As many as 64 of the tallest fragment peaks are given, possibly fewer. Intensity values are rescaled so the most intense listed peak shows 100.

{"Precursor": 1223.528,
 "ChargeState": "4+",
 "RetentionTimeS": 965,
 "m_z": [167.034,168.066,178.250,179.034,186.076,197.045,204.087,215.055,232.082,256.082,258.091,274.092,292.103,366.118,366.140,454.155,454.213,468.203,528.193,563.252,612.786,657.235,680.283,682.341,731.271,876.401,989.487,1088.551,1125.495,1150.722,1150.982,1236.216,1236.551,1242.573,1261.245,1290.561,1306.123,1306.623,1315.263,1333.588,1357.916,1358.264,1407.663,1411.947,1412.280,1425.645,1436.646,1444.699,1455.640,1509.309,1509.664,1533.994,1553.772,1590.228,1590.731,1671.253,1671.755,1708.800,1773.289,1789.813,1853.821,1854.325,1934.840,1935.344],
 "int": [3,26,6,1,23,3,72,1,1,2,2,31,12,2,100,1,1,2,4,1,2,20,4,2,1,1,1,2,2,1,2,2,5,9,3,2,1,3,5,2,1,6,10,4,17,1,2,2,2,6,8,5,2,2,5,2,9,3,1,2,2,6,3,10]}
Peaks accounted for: 168.066 = HexNAc-2H2O; 186.076 = HexNAc-H2O; 204.087 = HexNAc; 258.091 = int. C[Carbamidomethyl]P; 274.092 = NeuAc-H2O; 292.103 = NeuAc; 366.140 = HexHexNAc; 468.203 = b4; 528.193 = Hex2HexNAc; 657.235 = HexHexNAcNeuAc; 680.283 = b6; 876.401 = b8; 989.487 = b9; 1088.551 = b10; 1242.573 = b12-NH3; 1306.123 = Y0(2+); 1306.623 = Y0(2+) M+1; 1407.663 = Y1(2+); 1590.228 = Y3(2+); 1590.731 = Y3(2+) M+1; 1671.253 = Y4(2+); 1671.755 = Y4(2+) M+1; 1853.821 = b18
Top candidate: LGHC[Carbamidomethyl]PDPVLVNGEFSSSGPVN[Glycan:HexNAc5Hex6NeuAc1]VSDK via the M+1 peak
Confidence in the match: 0.90
Elemental formula: C199H317N37O102S; Calculated monoisotopic mass: 4889.0476 Da; Backbone bonds with an ion: 6 of 24; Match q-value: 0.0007; Protein: C4b-binding protein beta chain (C4BPB, P20851); Position in protein: 78-102; Order not shown by the fragments: L1-C4, P5-D6, P7-V8, N11-G18, P19-K25

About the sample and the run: The sample analysed here came from Homo sapiens. Experimental condition: material: blood plasma IgG; clinical group: healthy control. Protease: trypsin. Instrument: Orbitrap Fusion Lumos (fragmentation by HCD).